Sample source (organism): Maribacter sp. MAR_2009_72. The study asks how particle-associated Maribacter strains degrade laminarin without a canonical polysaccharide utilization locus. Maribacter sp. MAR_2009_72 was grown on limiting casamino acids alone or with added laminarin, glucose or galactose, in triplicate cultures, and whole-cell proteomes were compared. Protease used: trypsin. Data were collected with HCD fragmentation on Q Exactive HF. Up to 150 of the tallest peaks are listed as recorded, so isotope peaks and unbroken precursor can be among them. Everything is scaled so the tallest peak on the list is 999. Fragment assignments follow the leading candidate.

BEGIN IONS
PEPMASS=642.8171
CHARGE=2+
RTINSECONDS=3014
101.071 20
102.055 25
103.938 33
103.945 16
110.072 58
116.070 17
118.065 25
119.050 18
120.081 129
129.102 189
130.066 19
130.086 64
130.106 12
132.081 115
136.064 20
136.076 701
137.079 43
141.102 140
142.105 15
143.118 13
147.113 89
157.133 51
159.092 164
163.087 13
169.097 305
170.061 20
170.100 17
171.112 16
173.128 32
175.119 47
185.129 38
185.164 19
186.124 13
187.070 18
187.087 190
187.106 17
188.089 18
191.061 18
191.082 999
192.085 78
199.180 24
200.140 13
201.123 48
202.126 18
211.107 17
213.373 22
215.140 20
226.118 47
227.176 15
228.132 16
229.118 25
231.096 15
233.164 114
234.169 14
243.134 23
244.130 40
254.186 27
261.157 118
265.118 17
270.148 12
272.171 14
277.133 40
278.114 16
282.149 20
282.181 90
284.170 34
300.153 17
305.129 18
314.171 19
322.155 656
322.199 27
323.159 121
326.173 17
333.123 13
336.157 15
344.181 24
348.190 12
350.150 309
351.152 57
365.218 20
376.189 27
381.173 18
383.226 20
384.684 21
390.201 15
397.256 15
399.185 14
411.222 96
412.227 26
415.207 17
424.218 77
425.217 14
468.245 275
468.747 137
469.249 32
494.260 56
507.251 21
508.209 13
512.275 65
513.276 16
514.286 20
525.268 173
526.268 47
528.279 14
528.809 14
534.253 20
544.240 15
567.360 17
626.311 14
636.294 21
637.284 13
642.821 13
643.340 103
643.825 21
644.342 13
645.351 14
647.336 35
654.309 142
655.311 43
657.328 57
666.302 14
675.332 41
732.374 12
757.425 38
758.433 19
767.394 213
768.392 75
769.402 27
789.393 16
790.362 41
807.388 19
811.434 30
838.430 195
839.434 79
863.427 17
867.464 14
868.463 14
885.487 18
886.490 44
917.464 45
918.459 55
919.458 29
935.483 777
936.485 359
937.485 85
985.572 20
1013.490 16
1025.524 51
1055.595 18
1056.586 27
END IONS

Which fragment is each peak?
y1 at 147.113 | y2 at 261.157 | y3 at 424.218 | y4 at 525.268 | y5 at 654.309 | y6 at 767.394 | y7 at 838.430 | y8 at 935.483 | y8++ at 468.245 | b2 at 350.150 | y1-H2O at 129.102 | y1-NH3 at 130.086 | y2-NH3 at 244.130 | y4-H2O at 507.251 | y5-H2O at 636.294 | y5-NH3 at 637.284 | y8-H2O at 917.464 | y8-NH3 at 918.459 | a2 at 322.155 | parent++ at 642.821 | internal PA-CO at 141.102 | internal AI-CO at 157.133 | internal PA at 169.097 | internal AI at 185.129 | internal IE-CO at 215.140 | internal ET at 231.096 | internal IE at 243.134 | internal TY at 265.118 | internal YN at 278.114 | internal PAI at 282.181 | internal AIE at 314.171 | internal IET-H2O at 326.173 | internal IET at 344.181 | internal PAIE at 411.222 | internal PAIET at 512.275 | internal PAIETY at 675.332 | immonium E at 102.055 | immonium Y at 136.076 | immonium W at 159.092 | y1-H2O M+1 at 130.106 | immonium Y M+1 at 137.079 | internal PA-CO M+1 at 142.105 | internal PA M+1 at 170.100 | a2 M+1 at 323.159 | b2 M+1 at 351.152 | internal PAIE M+1 at 412.227 | y3 M+1 at 425.217 | y8++ M+1 at 468.747 | y8++ M+2 at 469.249 | internal PAIET M+1 at 513.276 | y4 M+1 at 526.268 | y5 M+1 at 655.311 | y6 M+1 at 768.392 | y6 M+2 at 769.402 | y7 M+1 at 839.434 | y8-NH3 M+1 at 919.458 | y8 M+1 at 936.485 | y8 M+2 at 937.485

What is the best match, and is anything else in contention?
YWPAIETYNK
Probability correct: 99%